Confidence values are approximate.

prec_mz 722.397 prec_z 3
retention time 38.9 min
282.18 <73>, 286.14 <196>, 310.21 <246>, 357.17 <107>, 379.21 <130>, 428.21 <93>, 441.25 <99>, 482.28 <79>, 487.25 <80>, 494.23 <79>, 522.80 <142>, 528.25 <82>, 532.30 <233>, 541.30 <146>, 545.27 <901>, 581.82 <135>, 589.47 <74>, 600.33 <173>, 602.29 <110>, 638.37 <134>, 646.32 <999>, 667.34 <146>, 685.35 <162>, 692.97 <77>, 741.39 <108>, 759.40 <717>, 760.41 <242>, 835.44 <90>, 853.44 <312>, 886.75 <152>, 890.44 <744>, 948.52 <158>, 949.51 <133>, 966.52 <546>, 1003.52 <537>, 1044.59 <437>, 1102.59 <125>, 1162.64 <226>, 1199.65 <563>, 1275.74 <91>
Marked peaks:
mz,ion
545.27,y5
646.32,y6 +T
759.40,y7 +L
890.44,y8 +M
1003.52,y9 +L
1102.59,y10 +V
1199.65,y11 +P
600.33,y11^2+
357.17,b3 +LQD
428.21,b4 +A
541.30,b5 +L
685.35,b7 +GS
853.44,b9 +PA
966.52,b10 +L
1162.64,b12 +PV
1275.74,b13 +L
528.25,y5-NH3
741.39,y7-H2O
667.34,b7-H2O
835.44,b9-H2O
948.52,b10-H2O
949.51,b10-NH3
286.14,internal TPS
310.21,internal LPV
441.25,internal PVLM
Top hit: LQDALGSPALPVLMLTPSADR (prob. 0.90)
Chemical formula: C95H161N25O30S
Intensity explained: 78%
Protein: histidine kinase (MXAN_5715, Q1D0H0)
Taxon: Myxococcus xanthus
Observed mass: 2164.169 Da
Residues whose order the peaks leave open: L1-D3, G6-S7, P8-A9, P17-R21

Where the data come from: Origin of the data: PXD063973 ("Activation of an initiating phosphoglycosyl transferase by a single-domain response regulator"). Sample from Myxococcus xanthus DK 1622. Conditions of this sample: strain: DK1622 background; material: cells. Enzymatic digestion was performed using trypsin. Data were collected with HCD fragmentation on Orbitrap Exploris 480.